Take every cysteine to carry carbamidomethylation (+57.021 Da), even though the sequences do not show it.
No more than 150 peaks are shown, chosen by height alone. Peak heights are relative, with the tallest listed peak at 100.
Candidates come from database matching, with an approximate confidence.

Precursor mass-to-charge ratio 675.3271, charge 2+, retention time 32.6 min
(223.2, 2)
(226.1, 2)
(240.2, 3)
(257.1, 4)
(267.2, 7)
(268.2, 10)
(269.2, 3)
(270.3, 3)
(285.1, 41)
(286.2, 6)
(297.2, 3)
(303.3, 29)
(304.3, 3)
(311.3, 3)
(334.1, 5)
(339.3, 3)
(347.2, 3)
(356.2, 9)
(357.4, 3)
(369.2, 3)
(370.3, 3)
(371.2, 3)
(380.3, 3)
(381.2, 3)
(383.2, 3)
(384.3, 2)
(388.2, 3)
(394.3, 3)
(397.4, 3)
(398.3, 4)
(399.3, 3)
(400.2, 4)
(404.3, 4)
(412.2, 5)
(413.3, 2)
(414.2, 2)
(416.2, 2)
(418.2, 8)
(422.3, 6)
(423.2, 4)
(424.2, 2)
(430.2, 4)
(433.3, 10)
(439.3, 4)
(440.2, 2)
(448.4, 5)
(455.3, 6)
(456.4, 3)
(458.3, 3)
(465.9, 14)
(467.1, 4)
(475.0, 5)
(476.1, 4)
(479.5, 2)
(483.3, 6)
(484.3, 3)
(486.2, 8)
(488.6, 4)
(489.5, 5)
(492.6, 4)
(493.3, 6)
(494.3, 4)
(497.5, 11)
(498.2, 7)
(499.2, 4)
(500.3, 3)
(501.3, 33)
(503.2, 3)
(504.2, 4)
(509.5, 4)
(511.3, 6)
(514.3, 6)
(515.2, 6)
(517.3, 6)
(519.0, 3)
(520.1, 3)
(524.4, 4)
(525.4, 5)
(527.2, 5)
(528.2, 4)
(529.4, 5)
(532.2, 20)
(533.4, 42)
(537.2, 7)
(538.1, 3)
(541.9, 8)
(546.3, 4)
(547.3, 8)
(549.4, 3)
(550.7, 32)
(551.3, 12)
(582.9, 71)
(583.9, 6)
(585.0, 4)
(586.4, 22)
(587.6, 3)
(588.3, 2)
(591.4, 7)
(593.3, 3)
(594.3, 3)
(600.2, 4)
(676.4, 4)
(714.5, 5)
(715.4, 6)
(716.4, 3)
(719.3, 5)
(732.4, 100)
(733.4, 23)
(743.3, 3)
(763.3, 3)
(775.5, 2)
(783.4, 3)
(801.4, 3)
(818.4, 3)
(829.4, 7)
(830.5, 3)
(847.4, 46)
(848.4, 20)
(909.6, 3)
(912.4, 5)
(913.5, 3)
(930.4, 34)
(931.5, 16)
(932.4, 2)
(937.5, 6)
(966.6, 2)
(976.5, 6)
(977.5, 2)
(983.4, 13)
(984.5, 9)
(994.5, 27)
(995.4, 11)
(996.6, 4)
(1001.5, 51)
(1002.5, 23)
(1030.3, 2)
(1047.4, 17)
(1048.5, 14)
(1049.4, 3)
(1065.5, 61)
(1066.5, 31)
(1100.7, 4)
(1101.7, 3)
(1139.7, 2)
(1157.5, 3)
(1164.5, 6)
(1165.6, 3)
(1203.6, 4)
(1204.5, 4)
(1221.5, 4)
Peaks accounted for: 303.3 y2, 418.2 y3, 532.2 y4, 732.4 y6, 847.4 y7, 994.5 y8, 1065.5 y9, 533.4 y9^2, 1164.5 y10, 582.9 y10^2, 285.1 b3, 356.2 b4, 503.2 b5, 818.4 b8, 1047.4 b10, 1203.6 b11, 400.2 y3-H2O, 514.3 y4-H2O, 715.4 y6-NH3, 829.4 y7-H2O, 267.2 b3-H2O, 268.2 b3-NH3, 486.2 b5-NH3, 600.2 b6-H2O, 801.4 b8-NH3, 257.1 a3, 357.4 b4 M+1, 716.4 y6-NH3 M+1, 733.4 y6 M+1, 830.5 y7-H2O M+1, 848.4 y7 M+1, 995.4 y8 M+1, 1066.5 y9 M+1, 1165.6 y10 M+1
Call: NAVAM[+15.9949]DSLNDRK, probability 99%
Modified residues: oxidation on M5
Formula: C53H92N18O21S
Theoretical neutral mass: 1348.6405 Da
Explained intensity: 48%
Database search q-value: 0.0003
Protein's organism: Bdellovibrio bacteriovorus
Precursor neutral mass: 1348.640 Da
Order not shown by the fragments: N1-A2, S7-L8

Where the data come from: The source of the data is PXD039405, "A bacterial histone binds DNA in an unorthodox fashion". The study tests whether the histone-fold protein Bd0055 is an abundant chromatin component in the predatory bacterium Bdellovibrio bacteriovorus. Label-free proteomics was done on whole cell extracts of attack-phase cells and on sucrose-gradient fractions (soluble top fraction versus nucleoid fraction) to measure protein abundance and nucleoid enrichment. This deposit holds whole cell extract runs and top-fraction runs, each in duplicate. Sample conditions: organism: Bdellovibrio bacteriovorus; material: cells; extract: sucrose gradient top fraction (soluble cytosolic proteins); method: LTQ Orbitrap Velos, CID, 120 min stepped gradient. Enzymatic digestion was performed using trypsin. The fragmentation method was CID. Fragment masses are of low resolution, good to about 0.5 m/z.